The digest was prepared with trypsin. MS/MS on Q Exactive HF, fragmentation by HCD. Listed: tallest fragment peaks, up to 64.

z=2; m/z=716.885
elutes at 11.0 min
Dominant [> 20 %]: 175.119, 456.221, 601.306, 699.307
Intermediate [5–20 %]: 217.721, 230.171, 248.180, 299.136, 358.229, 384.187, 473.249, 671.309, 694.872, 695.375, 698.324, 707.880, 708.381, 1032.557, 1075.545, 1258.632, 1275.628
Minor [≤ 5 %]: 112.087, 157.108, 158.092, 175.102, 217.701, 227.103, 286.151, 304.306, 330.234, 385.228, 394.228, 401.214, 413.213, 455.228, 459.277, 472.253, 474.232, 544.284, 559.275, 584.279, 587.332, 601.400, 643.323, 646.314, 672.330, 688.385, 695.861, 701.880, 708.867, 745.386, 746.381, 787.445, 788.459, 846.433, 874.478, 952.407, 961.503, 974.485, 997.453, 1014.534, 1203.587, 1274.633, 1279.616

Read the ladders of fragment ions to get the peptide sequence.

At charge 2+, a precursor m/z of 716.885 gives a neutral mass of 1431.755 Da.

y series (read from the C-terminus; start 19.018, water plus a proton):
y1 175.119: +156.101 = R
y3 401.214: +226.095 = possibly E + P
y4 472.253: +71.039 = A
y5 559.275: +87.022 = S
y6 646.314: +87.039 = S
y7 745.386: +99.072 = V
y8 846.433: +101.047 = T
y9 974.485: +128.052 = Q
y10 1075.545: +101.060 = T
How far from the last y ion to MH+? 357.22 = Q with the terminal +229.16

The b series goes from the N-terminus, and its starting value is a proton (1.007):
b1 358.229: +357.222 = Q with the terminal +229.16
b2 459.277: +101.048 = T
b3 587.332: +128.055 = Q
b4 688.385: +101.053 = T
b5 787.445: +99.060 = V
b6 874.478: +87.033 = S
b7 961.503: +87.025 = S
b8 1032.557: +71.054 = A
Remaining mass between the last b ion and MH+ - H2O: 382.20 = a gap of unknown composition

Combined: (tmt)-QTQTVSSA<gap 226.095>R. These steps give only the mass of each gap.

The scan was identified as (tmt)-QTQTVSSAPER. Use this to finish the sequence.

PE accounts for the 226.095 gap (calc. 226.095).
Calculated mass 1431.752 Da; observed 1431.755 Da.

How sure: 0.99
Assignments: y1 (175.119) | b1 (358.229) | y3-NH3 (384.187) | whole tag (230.171) | y10 (1075.545) | parent-NH3(2+) (708.381) | parent-H2O(2+) (707.880) | b8 (1032.557) | b10 (1258.632) | b5 (787.445) | b4 (688.385) | b3 (587.332) | a1 (330.234) | y3 (401.214) | b2 (459.277) | y6 (646.314) | b7 (961.503) | y4 (472.253) | y8 (846.433) | y1-NH3 (158.092) | y9 (974.485) | imm(R-NH3) (112.087) | b8-H2O (1014.534) | b6 (874.478) | y7 (745.386) | y5 (559.275) | y4-NH3 (455.228) | y1-H2O (157.108) | y2-H2O (286.151)